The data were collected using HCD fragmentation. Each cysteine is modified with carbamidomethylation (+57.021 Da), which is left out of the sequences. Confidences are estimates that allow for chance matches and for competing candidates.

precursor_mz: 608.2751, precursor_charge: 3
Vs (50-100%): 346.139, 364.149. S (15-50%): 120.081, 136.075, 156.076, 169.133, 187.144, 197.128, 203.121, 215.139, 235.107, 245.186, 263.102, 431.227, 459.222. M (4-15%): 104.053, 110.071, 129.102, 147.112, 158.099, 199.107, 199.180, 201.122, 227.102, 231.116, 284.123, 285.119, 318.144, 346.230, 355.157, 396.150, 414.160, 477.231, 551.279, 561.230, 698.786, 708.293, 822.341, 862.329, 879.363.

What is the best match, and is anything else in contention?
MVPVPEGAYGNFFEEH (confidence 99%)

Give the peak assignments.
immonium Y (136.075) | a2 (203.121) | immonium F (120.081) | y1 (156.076) | y4 (561.230) | internal PVPEGA (551.279) | b2 (231.116) | y7 (879.363) | y12(2+) (698.786) | immonium M (104.053) | internal PEG (284.123) | internal PEGA (355.157) | y2 (285.119) | y3-18 (396.150) | y7-17 (862.329) | immonium H (110.071) | y6 (822.341) | y5 (708.293) | y3 (414.160)

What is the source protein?
Villin-like protein (VILL, O15195), residues 24 to 39.